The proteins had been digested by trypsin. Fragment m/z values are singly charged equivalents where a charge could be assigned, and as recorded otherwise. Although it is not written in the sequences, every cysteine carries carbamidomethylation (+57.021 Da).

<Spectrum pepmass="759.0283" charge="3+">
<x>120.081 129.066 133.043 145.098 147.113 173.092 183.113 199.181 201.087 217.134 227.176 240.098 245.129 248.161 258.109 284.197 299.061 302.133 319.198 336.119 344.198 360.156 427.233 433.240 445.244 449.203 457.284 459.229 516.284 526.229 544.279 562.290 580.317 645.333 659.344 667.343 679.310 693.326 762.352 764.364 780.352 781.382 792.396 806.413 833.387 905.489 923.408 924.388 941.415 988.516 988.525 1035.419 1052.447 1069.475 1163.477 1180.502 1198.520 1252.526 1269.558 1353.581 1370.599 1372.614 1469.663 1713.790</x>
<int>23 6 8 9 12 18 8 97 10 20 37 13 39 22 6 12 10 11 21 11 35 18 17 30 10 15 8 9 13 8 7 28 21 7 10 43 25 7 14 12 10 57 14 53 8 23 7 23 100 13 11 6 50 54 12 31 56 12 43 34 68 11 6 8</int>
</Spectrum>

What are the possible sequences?
IIGYDPFVTAEQCNSFNATK
Chance of being right: 0.99

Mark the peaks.
- imm. F, 120.081
- imm. C(cam), 133.043
- TA-CO internal, 145.098
- y1, 147.113
- TA internal, 173.092
- a2, 199.181
- AE internal, 201.087
- PF-CO internal, 217.134
- b2, 227.176
- EQ-H2O internal, 240.098
- PF internal, 245.129
- y2, 248.161
- EQ internal, 258.109
- b3, 284.197
- TAE internal, 302.133
- y3, 319.198
- GYD internal, 336.119
- PFV internal, 344.198
- DPF internal, 360.156
- y4, 433.240
- PFVT internal, 445.244
- IGYD internal, 449.203
- PFVTA internal, 516.284
- y9-H2O^2, 526.229
- b5-H2O, 544.279
- b5, 562.290
- y5, 580.317
- b6, 659.344
- y6, 667.343
- y7-NH3, 764.364
- y7, 781.382
- b7, 806.413
- b8, 905.489
- y8-H2O, 923.408
- y8-NH3, 924.388
- y8, 941.415
- b9-H2O, 988.516
- y9-NH3, 1052.447
- y9, 1069.475
- y10-H2O, 1180.502
- y10, 1198.520
- y11-NH3, 1252.526
- y11, 1269.558
- y12-NH3, 1353.581
- y12, 1370.599
- y13, 1469.663
- y15, 1713.790

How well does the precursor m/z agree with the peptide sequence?
Referenced to the computed m/z of 759.0282, the error is +0.2 ppm.